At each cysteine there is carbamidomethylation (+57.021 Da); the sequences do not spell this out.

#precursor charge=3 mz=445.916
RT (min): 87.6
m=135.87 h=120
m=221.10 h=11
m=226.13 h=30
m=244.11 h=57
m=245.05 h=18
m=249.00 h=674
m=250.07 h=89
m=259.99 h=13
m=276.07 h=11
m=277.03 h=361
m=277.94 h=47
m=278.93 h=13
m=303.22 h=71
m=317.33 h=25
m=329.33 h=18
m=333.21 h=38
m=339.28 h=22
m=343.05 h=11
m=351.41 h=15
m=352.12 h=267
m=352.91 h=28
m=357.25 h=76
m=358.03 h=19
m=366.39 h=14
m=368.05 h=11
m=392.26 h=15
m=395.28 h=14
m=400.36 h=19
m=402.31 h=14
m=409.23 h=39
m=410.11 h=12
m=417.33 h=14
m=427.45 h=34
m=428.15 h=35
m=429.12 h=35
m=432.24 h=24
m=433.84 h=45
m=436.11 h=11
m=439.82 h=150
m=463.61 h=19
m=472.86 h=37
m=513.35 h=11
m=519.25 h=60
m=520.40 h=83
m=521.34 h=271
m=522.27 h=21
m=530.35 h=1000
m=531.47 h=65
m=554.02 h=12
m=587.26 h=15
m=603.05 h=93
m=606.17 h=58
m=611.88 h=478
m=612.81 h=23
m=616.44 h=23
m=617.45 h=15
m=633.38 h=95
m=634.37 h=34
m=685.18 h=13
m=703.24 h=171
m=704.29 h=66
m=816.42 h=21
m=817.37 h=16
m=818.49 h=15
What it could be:
  LYDKIPSSVWK [99%]
Share of listed intensity explained: 79%
Backbone bonds with an ion: 9 of 10
Measured neutral mass: 1334.726 Da
Stretches of unproven order: W10-K11
Assigned peaks: 333.21 is y2 | 432.24 is y3 | 519.25 is y4 | 606.17 is y5 | 703.24 is y6 | 352.12 is y6(2+) | 816.42 is y7 | 472.86 is y8(2+) | 530.35 is y9(2+) | 611.88 is y10(2+) | 277.03 is b2 | 520.40 is b4 | 633.38 is b5 | 317.33 is b5(2+) | 521.34 is y9-H2O(2+) | 603.05 is y10-H2O(2+) | 249.00 is a2 | 439.82 is precursor-H2O(3+) | 135.87 is immonium Y | 634.37 is b5 M+1 | 704.29 is y6 M+1

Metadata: Derived from Escherichia coli. Recorded for this sample: material: cells. The peptides come from proteins digested with trypsin. These are CID spectra acquired on LTQ Orbitrap Elite. The fragment scans are low resolution (about ±0.5 m/z).